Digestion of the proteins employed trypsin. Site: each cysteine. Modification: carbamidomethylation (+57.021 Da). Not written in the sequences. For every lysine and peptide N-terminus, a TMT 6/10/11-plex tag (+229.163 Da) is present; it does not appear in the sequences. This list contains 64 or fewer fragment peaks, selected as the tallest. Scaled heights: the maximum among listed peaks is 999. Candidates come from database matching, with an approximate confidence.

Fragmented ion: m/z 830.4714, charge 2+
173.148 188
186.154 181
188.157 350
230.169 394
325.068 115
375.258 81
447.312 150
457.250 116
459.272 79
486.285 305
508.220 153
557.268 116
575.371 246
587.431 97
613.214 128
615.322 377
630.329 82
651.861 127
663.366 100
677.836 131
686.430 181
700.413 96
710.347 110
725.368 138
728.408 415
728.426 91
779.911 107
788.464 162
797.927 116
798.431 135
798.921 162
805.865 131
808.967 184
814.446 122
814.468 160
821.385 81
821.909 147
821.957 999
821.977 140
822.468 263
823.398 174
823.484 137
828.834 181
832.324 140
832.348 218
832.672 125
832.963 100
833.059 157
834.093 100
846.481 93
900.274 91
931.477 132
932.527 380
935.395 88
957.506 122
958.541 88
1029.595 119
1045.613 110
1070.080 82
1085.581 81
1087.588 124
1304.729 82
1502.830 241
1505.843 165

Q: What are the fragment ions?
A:
* 447.312 = y2 +AK
* 575.371 = y3 +Q
* 932.527 = y6 +TQQ
* 1045.613 = y7 +I
* 651.861 = y9 2+ +QE
* 486.285 = b2 +QQ
* 615.322 = b3 +E
* 728.408 = b4 +I
* 957.506 = b6 +TQ
* 1085.581 = b7 +Q
* 814.468 = y5-NH3
* 700.413 = a4
* 821.957 = precursor-NH3 2+
* 230.169 = intact tag

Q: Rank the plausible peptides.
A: {"QQEITQQQAK": "99%"}

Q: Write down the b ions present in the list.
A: b2, b3, b4, b6 and b7.

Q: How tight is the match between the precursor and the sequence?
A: The expected m/z is 830.4751, making the error -4.5 ppm.

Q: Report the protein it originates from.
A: TIP41-like protein (HaLaN_18979, A0A699ZHC7, Haematococcus lacustris), residues 51 to 60.